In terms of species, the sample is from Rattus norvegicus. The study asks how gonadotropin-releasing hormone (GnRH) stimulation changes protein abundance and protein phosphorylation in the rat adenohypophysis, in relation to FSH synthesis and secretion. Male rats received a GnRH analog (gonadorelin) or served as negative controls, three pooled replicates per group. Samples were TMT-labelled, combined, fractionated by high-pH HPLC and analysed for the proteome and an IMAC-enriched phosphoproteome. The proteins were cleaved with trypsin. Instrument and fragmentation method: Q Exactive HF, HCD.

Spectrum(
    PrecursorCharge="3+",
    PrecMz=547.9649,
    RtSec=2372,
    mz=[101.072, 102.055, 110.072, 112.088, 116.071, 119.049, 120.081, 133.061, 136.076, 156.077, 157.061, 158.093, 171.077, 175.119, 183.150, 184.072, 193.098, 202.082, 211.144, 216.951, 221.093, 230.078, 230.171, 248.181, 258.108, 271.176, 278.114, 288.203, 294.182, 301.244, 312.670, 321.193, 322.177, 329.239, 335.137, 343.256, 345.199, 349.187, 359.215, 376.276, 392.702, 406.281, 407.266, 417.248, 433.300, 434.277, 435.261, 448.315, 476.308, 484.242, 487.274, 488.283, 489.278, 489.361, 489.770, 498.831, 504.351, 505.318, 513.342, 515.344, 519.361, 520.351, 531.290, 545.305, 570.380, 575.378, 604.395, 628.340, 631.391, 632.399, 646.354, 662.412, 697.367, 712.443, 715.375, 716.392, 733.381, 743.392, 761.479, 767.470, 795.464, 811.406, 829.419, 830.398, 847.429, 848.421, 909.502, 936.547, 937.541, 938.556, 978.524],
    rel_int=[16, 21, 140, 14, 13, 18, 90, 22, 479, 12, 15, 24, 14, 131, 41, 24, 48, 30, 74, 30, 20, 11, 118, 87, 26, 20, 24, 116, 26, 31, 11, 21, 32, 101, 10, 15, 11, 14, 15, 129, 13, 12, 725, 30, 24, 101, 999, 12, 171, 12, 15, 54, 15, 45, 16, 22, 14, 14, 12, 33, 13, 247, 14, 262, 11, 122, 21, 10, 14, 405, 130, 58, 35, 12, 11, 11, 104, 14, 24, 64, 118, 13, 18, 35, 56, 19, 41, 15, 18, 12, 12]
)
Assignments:
- y1, 175.119
- y2, 288.203
- y3, 417.248
- y4, 488.283
- y5, 545.305
- y6, 646.354
- y7, 733.381
- y8, 847.429
- b1, 329.239
- b2, 476.308
- b3, 575.378
- b4, 632.399
- b5, 795.464
- b6, 909.502
- y1-NH3, 158.093
- y2-NH3, 271.176
- y6-H2O, 628.340
- y7-H2O, 715.375
- y8-H2O, 829.419
- y8-NH3, 830.398
- b7-H2O, 978.524
- a1, 301.244
- a2, 448.315
- a5, 767.470
- internal NS-H2O, 184.072
- internal GY-CO, 193.098
- internal NS, 202.082
- internal GY, 221.093
- internal GAE, 258.108
- internal YN, 278.114
- internal GYN, 335.137
- imm(E), 102.055
- imm(R-NH3), 112.088
- imm(F), 120.081
- imm(Y), 136.076
- intact tag, 230.171
Sequences that fit:
1. (tmt)-VFVGYNSTGAELR	0.99
PTMs: a TMT 6/10/11-plex tag on the N-terminus
Chemical formula: C71[13C]4H117N18[15N]O22
Precursor error: +0.2 ppm
Stretches of unproven order: none